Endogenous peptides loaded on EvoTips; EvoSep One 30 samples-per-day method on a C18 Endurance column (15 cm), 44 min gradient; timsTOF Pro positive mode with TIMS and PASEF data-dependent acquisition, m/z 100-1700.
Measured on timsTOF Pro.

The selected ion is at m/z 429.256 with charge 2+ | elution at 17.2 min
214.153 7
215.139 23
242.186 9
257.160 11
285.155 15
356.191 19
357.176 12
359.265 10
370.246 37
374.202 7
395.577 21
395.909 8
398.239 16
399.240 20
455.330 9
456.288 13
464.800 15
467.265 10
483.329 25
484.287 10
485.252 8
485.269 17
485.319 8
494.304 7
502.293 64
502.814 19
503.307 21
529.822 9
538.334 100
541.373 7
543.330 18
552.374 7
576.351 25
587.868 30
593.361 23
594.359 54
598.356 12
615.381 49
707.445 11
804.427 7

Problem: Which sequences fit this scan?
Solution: EIIKQLN
ID confidence: 0.99
Could also be: n/a

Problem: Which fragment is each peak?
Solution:
- 215.139: a2
- 356.191: y3-H2O
- 357.176: y3-NH3
- 370.246: internal IKQ
- 374.202: y3
- 483.329: internal IIKQ
- 484.287: y4-H2O
- 485.269: y4-NH3
- 502.293: y4
- 594.359: b5-H2O
- 598.356: y5-NH3
- 615.381: y5
- 707.445: b6-H2O

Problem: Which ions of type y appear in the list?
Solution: y3, y4 and y5.